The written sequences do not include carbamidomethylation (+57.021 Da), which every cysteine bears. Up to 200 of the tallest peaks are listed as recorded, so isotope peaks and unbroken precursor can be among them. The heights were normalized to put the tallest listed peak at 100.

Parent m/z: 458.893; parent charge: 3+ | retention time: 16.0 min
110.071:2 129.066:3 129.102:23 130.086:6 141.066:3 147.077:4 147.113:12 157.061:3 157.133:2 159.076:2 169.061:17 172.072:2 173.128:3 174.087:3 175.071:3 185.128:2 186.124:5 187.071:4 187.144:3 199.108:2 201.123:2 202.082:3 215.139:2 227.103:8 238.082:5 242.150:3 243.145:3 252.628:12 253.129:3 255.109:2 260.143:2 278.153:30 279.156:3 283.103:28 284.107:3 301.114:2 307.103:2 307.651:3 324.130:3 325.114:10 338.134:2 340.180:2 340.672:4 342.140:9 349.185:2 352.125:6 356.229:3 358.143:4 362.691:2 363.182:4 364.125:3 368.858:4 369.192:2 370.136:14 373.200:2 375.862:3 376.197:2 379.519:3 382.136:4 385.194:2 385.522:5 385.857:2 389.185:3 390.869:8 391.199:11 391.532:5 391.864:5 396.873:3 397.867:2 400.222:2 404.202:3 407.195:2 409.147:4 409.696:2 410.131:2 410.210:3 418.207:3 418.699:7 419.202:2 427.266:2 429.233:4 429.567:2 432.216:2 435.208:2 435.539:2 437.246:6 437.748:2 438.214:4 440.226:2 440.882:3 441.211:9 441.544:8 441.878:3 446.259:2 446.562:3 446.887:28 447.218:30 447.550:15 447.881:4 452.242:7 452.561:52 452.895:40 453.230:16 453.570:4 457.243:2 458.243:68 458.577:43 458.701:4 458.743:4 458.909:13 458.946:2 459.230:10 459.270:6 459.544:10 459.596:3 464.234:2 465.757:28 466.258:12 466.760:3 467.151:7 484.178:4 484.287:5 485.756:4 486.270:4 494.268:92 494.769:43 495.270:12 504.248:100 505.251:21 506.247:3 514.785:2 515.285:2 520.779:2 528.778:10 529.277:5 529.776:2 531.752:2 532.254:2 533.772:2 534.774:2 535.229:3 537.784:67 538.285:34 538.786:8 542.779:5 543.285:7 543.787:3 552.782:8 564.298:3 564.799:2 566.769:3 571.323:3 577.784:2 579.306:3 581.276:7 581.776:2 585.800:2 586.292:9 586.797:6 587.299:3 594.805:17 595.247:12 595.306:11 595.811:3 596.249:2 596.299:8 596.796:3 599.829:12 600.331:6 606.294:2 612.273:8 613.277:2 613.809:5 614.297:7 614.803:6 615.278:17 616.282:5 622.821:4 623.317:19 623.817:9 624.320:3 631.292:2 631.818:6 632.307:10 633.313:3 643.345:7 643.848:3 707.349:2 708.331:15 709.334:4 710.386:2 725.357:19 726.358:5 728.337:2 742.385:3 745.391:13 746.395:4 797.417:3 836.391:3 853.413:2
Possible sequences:
- EGNSGGKIQPEMK | 0.99
Modifications: none; Calculated monoisotopic mass: 1373.6609 Da; Explained intensity: 52%; Neutral mass: 1373.657 Da; Order taken from the database: none
Peaks accounted for: 129.102 is y1-18; 130.086 is y1-17; 147.113 is y1; 159.076 is a2; 169.061 is b2-18; 172.072 is GN internal; 174.087 is NS-28 internal; 186.124 is GK internal; 187.071 is b2; 199.108 is PE-28 internal; 202.082 is NS internal; 227.103 is PE internal; 242.150 is IQ internal; 243.145 is GGK internal; 252.628 is y4(2+); 253.129 is y4(2+) 13C; 260.143 is y2-18; 278.153 is y2; 279.156 is y2 13C; 283.103 is b3-18; 284.107 is b3-18 13C; 301.114 is b3; 307.651 is y5-18(2+); 356.229 is GGKI internal; 358.143 is PEM internal; 363.182 is b8-18(2+); 370.136 is b4-18; 373.200 is y6(2+); 389.185 is y3-18; 396.873 is y11(3+); 407.195 is y3; 427.266 is GKIQ internal; 437.246 is y7(2+); 437.748 is y7(2+) 13C; 457.243 is y8-17(2+); 465.757 is y8(2+); 466.258 is y8(2+) 13C; 466.760 is y8(2+) 13C2; 484.178 is b6-18; 485.756 is y9-17(2+); 494.268 is y9(2+); 494.769 is y9(2+) 13C; 495.270 is y9(2+) 13C2; 504.248 is y4; 505.251 is y4 13C; 528.778 is y10-18(2+); 529.277 is y10-18(2+) 13C; 529.776 is y10-18(2+) 13C2; 537.784 is y10(2+); 538.285 is y10(2+) 13C; 538.786 is y10(2+) 13C2; 585.800 is y11-18(2+); 586.292 is y11-17(2+); 586.797 is y11-17(2+) 13C; 587.299 is y11-17(2+) 13C2; 594.805 is y11(2+); 595.306 is y11(2+) 13C; 595.811 is y11(2+) 13C2; 612.273 is b7-18; 613.277 is b7-18 13C; 614.297 is y5-18; 615.278 is y5-17; 616.282 is y5-17 13C; 623.317 is y12(2+); 623.817 is y12(2+) 13C; 624.320 is y12(2+) 13C2; 632.307 is y5; 633.313 is y5 13C; 725.357 is b8-18; 726.358 is b8-18 13C; 745.391 is y6; 746.395 is y6 13C; 853.413 is b9-18

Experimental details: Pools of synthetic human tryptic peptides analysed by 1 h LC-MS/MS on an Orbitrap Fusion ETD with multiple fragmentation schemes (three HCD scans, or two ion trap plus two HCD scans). Sample conditions: run type: standard. The fragments were produced by HCD. These are synthetic peptides, not a digest.